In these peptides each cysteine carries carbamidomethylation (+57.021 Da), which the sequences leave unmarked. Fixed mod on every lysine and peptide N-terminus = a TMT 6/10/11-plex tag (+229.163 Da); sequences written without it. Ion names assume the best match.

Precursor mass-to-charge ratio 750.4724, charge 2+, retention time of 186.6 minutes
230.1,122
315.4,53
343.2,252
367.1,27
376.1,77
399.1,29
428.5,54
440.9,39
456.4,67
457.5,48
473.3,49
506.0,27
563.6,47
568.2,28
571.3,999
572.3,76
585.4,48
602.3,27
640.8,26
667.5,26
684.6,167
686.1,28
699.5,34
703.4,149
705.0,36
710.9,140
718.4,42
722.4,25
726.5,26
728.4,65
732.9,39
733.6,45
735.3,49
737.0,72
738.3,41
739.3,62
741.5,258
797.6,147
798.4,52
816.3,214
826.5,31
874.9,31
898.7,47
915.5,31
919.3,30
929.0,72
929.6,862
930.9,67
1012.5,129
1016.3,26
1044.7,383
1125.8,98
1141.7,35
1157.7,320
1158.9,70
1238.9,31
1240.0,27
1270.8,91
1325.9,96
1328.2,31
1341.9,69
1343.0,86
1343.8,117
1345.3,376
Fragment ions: 315.4 [a1] | 343.2 [b1] | 428.5 [a2] | 456.4 [b2] | 571.3 [b3] | 572.3 [b3 M+1] | 585.4 [y5-NH3] | 602.3 [y5] | 684.6 [b4] | 703.4 [y6] | 741.5 [p-H2O²⁺] | 797.6 [b5] | 816.3 [y7] | 898.7 [b6] | 929.6 [y8] | 1012.5 [b7] | 1044.7 [y9] | 1125.8 [b8] | 1157.7 [y10] | 1158.9 [y10 M+1] | 1238.9 [b9] | 1240.0 [b9 M+1] | 1325.9 [b10]
Sequence: LIDLITNLLSR - 0.99
Mods: only the fixed ones; Precursor error: +1.1 ppm; Cleavages seen: 10 of 10; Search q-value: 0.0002; Protein match: E3 ubiquitin-protein ligase (PAPYR_5673, A0ABQ8UGX6)

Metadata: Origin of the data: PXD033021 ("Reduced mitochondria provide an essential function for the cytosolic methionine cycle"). The origin of the sample is Paratrimastix pyriformis. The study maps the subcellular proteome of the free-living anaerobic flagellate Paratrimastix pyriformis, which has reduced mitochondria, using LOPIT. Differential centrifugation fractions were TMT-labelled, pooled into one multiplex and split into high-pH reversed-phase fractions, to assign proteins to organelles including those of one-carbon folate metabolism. Proteins were digested with trypsin. Measured on Orbitrap Fusion (CID). MS2 resolution: low (0.5 m/z tolerance).